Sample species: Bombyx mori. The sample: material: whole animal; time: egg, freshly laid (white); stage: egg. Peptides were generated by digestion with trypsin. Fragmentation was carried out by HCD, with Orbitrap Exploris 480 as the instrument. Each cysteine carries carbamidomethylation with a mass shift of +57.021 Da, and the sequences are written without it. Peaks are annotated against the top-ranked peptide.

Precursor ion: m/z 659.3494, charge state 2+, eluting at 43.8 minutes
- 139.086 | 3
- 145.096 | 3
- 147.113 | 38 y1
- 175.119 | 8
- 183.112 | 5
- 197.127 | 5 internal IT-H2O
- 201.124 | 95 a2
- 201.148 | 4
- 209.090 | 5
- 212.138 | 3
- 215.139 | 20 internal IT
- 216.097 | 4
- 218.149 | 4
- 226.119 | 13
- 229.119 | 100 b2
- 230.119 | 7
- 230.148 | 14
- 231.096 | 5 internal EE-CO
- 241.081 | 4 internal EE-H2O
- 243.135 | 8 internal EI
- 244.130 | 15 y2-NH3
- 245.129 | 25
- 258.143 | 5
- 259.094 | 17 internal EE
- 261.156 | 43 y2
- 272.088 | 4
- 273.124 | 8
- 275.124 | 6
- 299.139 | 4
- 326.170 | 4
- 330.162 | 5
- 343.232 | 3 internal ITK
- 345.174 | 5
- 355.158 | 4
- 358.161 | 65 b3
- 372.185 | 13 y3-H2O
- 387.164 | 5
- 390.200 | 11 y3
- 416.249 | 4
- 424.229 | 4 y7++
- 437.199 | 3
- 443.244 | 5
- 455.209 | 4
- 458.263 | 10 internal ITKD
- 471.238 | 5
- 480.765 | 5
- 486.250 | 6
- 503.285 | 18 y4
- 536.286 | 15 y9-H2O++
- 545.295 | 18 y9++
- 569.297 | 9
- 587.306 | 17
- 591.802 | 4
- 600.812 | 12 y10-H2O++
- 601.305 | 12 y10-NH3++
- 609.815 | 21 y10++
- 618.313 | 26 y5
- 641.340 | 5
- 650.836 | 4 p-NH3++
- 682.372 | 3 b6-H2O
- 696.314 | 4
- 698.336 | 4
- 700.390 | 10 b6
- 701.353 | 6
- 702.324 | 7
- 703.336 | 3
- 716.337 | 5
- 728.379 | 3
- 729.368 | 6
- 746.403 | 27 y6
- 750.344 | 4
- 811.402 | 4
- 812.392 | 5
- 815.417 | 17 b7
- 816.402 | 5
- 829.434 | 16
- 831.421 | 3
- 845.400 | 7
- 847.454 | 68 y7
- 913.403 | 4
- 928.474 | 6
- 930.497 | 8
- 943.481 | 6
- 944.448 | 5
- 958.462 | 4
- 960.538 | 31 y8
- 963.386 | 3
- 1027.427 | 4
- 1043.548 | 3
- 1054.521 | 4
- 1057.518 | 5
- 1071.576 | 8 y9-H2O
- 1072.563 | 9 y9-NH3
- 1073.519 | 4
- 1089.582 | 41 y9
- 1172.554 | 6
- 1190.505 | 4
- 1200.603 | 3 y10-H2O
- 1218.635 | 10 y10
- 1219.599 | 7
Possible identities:
- VEEITKDIENK, 99%
Mods: none
Mass error: +1.4 ppm
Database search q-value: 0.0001
Measured neutral mass: 1316.684 Da
Order taken from the database: none